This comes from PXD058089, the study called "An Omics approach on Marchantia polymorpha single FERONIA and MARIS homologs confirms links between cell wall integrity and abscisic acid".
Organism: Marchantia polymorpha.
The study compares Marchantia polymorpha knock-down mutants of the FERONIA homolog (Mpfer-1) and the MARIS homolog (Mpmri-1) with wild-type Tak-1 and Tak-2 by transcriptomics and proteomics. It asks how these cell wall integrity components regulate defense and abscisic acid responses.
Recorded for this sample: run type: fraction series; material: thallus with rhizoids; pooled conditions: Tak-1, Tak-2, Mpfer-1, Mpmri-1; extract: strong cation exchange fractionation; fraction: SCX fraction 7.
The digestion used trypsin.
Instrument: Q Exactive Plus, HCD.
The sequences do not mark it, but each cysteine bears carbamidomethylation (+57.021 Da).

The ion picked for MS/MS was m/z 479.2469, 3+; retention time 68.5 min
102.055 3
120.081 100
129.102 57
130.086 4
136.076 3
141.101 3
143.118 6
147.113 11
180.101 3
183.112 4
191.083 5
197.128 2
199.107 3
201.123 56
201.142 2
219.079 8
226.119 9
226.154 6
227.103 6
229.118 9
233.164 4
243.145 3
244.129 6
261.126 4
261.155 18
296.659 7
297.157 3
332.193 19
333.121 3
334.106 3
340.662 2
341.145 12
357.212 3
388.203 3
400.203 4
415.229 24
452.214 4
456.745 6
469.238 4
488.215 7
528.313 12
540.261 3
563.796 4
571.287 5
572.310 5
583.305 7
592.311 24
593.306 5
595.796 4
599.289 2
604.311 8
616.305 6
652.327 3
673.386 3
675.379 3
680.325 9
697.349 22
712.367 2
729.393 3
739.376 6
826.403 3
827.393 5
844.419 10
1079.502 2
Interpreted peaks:
y1	147.11
y2	261.16
y3	332.19
y5	592.31
y5^2	296.66
y6	739.38
y9^2	540.26
y10^2	604.31
b2	229.12
b3	357.21
b5	583.31
b6	697.35
b7	844.42
y1-H2O	129.10
y1-NH3	130.09
y2-H2O	243.15
y2-NH3	244.13
y4-CH4SO	415.23
y5-CH4SO	528.31
y6-CH4SO	675.38
y10-CH4SO^2	572.31
y10-NH3^2	595.80
b6-NH3	680.33
b6-NH3^2	340.66
b7-H2O	826.40
b7-NH3	827.39
a2	201.12
int(M(ox)A-CO)	191.08
int(PE-CO)	199.11
int(M(ox)A)	219.08
int(KP)	226.15
int(PE)	227.10
int(LM(ox))	261.13
int(M(ox)AN)	333.12
int(PEN)	341.15
int(KPEN)	469.24
int(PENF)	488.22
imm. E	102.06
imm. F	120.08
Candidate peptides:
* DLKPENFLM(ox)ANK	0.99
Molecular formula: C63H102N16O20S | Calculated mass: 1434.7177 Da | Precursor mass error: +0.8 ppm | Bond coverage: 8 of 11 | Protein match: non-specific serine/threonine protein kinase (AXG93_725s1170, A0A176WDV6) | Protein positions: 157-168 | Protein's organism: Marchantia polymorpha | Observed mass: 1434.719 Da